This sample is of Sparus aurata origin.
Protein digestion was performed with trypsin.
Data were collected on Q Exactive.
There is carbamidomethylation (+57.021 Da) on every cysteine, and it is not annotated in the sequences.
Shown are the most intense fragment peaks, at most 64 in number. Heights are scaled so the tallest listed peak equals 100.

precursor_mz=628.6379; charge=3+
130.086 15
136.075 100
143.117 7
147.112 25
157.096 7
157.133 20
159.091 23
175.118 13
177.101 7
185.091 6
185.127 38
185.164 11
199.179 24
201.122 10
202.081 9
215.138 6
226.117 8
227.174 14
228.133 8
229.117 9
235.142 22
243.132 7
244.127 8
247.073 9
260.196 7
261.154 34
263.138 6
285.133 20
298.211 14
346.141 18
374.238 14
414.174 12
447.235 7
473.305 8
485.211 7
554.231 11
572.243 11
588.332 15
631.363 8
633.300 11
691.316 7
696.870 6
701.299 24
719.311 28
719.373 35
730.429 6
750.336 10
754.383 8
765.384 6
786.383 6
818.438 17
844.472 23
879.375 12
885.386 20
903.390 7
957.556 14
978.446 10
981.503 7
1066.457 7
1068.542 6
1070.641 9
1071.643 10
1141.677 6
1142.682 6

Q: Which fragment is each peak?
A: 147.11 is y1 +K, 261.15 is y2 +N, 374.24 is y3 +I, 473.31 is y4 +V, 588.33 is y5 +D, 719.37 is y6 +M, 818.44 is y7 +V, 981.50 is y8 +Y, 1068.54 is y9 +S, 285.13 is b2 +FH, 414.17 is b3 +E, 485.21 is b4 +A, 572.24 is b5 +S, 719.31 is b6 +F, 903.39 is b8 +PS, 1066.46 is b9 +Y, 130.09 is y1-NH3, 244.13 is y2-NH3, 554.23 is b5-H2O, 701.30 is b6-H2O, 885.39 is b8-H2O, 691.32 is a6, 157.10 is internal-PS-CO, 185.09 is internal-PS, 228.13 is internal-IN, 235.14 is internal-YV-CO, 247.07 is internal-MD, 263.14 is internal-YV, 346.14 is internal-VMD, 136.08 is imm Y

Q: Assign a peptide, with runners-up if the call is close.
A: FHEASFPSYVMDVINK
Confidence: 0.99

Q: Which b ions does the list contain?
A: b2, b3, b4, b5, b6, b8 and b9.